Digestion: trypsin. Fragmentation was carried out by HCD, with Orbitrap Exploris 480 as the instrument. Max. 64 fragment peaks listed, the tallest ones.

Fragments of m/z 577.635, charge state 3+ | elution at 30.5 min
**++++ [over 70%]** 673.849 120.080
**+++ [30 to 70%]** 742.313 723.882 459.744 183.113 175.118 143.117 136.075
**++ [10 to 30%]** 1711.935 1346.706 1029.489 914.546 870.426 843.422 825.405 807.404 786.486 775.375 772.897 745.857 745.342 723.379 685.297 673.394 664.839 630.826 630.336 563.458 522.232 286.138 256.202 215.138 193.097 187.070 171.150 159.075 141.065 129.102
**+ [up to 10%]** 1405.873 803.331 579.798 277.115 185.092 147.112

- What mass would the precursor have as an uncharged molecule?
  Evaluating 3 × (m/z − 1.00728) gives 1729.883 Da.

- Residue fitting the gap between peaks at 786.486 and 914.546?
  The observed gap, 128.060, agrees with the residue mass of glutamine (Q), 128.059.

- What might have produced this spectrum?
  ADVVSTDEQLEQLKR
Estimated confidence: very strong

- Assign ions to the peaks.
    673.85 y11^2+
  175.12 y1
  723.88 y12^2+ isotope
  723.38 y12^2+
  286.14 b3
  187.07 b2
  673.39 y5
  786.49 y6
  630.34 y10^2+
  914.55 y7
  159.08 a2
  1346.71 y11
  664.84 y11-H2O^2+

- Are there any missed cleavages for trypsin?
  The peptide has 1, after K14.